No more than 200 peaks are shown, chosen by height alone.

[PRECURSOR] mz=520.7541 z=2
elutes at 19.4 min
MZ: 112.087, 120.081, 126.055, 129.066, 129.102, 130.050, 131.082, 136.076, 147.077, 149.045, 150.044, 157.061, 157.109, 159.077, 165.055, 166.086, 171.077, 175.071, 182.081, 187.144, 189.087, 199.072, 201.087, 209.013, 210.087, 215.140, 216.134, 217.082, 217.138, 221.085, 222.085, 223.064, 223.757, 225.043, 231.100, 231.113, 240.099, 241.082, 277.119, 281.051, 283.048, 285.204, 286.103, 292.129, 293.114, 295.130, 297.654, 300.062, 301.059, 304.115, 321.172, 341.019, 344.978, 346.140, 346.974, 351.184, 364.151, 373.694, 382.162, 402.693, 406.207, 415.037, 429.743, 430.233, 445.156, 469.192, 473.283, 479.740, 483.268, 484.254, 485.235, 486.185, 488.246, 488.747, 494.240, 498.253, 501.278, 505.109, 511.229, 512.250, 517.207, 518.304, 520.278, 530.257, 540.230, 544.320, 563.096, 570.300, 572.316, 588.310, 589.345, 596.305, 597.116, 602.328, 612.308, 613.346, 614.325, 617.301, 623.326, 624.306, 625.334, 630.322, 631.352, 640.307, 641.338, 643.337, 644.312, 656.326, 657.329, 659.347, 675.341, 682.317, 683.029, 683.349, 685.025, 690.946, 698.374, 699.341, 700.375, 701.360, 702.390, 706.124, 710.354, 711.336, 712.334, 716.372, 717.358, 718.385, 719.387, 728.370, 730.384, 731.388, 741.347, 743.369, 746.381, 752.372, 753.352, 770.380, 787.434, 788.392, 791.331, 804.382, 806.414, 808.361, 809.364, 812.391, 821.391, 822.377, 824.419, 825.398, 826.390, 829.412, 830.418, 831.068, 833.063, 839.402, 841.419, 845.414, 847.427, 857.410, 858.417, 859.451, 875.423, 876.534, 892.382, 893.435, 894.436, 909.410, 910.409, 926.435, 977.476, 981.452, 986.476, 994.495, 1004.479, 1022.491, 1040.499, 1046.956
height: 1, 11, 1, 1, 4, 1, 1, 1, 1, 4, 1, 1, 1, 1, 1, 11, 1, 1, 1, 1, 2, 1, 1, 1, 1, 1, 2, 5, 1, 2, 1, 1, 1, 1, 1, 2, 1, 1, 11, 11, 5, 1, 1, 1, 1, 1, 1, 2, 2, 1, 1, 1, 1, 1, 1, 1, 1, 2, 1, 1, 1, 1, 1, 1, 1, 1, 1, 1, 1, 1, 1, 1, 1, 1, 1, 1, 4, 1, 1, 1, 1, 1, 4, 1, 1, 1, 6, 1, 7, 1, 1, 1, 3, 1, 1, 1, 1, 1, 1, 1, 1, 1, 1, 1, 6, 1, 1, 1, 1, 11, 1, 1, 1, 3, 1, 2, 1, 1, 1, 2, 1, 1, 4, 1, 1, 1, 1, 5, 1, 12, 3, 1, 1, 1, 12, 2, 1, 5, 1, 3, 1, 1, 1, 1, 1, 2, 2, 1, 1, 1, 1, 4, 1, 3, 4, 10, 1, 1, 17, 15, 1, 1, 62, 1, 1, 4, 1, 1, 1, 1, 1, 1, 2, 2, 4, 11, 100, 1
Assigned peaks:
mz,ion
1040.50,precursor
875.42,b8
847.43,a8
857.41,b8-H2O
746.38,b7
728.37,b7-H2O
659.35,b6
120.08,immonium F
277.12,y2-H2O
166.09,y1
572.32,b5
641.34,b6-H2O
718.39,a7
501.28,b4
373.69,b7 2+
286.10,SSE-H2O internal
544.32,a5
321.17,b6-H2O 2+
631.35,a6
295.13,y2
364.15,y3-H2O
382.16,y3
285.20,b2
483.27,b4-H2O
473.28,a4
304.12,SSE internal
858.42,b8-H2O M+1
469.19,y4
484.25,b4-NH3
112.09,immonium R-NH3
540.23,y5
719.39,a7 M+1
Likeliest peptide: RKSEASSEF, 99%
Mods: none
Formula: C43H69N13O17
Bonds covered: 6 of 8
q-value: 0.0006
Protein: Pre-mRNA-splicing factor ATP-dependent RNA helicase PRP16 (DHX38, Q92620)
Precursor neutral mass: 1039.494 Da
Probable second peptide in the scan: SKLDSQKAY [z=2] - y1 182.08, b2 216.13, y5 596.31, y6 711.34, b7 787.43, y7 824.42

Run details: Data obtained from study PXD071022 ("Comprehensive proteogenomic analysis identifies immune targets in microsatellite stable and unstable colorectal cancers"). The sample analysed here came from Homo sapiens. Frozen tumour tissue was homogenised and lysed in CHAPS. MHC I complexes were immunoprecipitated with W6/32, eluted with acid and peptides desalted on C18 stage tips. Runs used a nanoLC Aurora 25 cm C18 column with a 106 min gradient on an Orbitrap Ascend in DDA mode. Sample details: material: primary tumor tissue (colon); clinical group: colorectal adenocarcinoma; extract: HLA class I peptides (W6/32 immunoprecipitation). No digest: the peptides were measured without adding a protease. Spectra were acquired on Orbitrap Ascend.